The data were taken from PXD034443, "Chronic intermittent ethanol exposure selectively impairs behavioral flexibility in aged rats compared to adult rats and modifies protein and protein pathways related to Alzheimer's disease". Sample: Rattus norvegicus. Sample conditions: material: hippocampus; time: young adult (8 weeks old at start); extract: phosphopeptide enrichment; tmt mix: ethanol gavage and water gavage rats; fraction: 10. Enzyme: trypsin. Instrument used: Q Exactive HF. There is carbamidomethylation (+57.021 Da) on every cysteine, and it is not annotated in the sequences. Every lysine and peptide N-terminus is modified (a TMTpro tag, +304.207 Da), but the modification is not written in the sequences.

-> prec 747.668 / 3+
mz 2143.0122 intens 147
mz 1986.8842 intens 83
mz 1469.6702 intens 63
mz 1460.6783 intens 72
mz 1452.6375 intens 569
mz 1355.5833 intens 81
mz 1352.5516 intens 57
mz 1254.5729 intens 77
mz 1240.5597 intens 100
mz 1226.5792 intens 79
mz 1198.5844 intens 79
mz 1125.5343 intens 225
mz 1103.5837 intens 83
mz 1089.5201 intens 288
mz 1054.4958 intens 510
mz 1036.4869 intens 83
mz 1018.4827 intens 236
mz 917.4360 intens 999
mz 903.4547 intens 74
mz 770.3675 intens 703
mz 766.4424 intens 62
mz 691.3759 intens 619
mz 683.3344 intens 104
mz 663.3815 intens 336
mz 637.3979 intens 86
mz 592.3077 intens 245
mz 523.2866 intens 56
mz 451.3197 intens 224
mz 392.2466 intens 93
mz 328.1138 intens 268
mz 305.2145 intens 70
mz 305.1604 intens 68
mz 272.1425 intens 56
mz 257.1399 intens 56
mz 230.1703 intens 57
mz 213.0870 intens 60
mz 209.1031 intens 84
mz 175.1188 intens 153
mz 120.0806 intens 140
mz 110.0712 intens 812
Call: SMS(ph)VPDDAHFSMMVFR, firm
Calculated mass: 2239.9790 Da | Explained intensity: 82% | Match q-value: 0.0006 | Protein: SH3 and multiple ankyrin repeat domains protein 1 (Shank1, Q9WV48) | Species: Rattus norvegicus | Observed mass: 2239.982 Da
Labelled peaks: [(917.4360, "y7"), (110.0712, "imm(H)"), (770.3675, "y6"), (691.3759, "b4-H3PO4"), (1452.6375, "y12"), (1054.4958, "y8"), (1089.5201, "b8-H3PO4"), (328.1138, "int. PDD"), (592.3077, "b3-H3PO4"), (1018.4827, "b7-H3PO4"), (1125.5343, "y9"), (175.1188, "y1"), (120.0806, "imm(F)"), (683.3344, "y5"), (1240.5597, "y10"), (392.2466, "b1"), (209.1031, "int. AH"), (1036.4869, "y8-H2O"), (1355.5833, "y11"), (1226.5792, "b9-H3PO4"), (903.4547, "b6-H3PO4"), (1460.6783, "b11-H3PO4"), (305.2145, "whole tag"), (305.1604, "y2-NH3"), (213.0870, "int. PD"), (523.2866, "b2")]